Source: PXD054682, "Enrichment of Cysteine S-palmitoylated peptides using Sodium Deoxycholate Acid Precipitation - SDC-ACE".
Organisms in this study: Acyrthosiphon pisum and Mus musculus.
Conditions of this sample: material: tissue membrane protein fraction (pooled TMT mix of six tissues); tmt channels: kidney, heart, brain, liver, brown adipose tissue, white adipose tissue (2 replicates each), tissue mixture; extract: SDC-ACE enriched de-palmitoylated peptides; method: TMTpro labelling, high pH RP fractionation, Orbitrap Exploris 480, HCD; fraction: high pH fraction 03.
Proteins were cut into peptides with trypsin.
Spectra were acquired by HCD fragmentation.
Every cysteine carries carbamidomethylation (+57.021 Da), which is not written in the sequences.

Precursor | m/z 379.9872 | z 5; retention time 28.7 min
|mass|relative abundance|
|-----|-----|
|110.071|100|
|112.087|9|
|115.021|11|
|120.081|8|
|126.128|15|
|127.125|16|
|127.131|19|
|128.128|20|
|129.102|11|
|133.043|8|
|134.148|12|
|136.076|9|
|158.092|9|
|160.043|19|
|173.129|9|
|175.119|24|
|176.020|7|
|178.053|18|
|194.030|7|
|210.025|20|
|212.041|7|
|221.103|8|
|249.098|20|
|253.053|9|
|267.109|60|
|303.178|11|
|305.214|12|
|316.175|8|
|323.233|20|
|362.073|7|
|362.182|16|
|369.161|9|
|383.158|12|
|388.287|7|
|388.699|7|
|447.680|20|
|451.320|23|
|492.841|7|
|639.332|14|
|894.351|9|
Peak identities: 110.071 = imm. H | 175.119 = y1 | 447.680 = b7 2+ | 639.332 = y5 | 383.158 = b6 2+ | 303.178 = y2 | 112.087 = imm. R-NH3 | 894.351 = b7 | 158.092 = y1-NH3 | 133.043 = imm. C(cam) | 388.699 = y6 2+
Best match: [Gln->pyro-Glu]-QAHRCEELLHAQHQR
How sure: 90%
Molecular formula: C78H122N30O24S
Precursor error: +1.4 ppm
Bond coverage: 6 of 14
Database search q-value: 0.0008
Source protein: Coiled-coil domain-containing protein 91 (Ccdc91, Q9D8L5)
Protein positions: 244-258
Observed mass: 1894.900 Da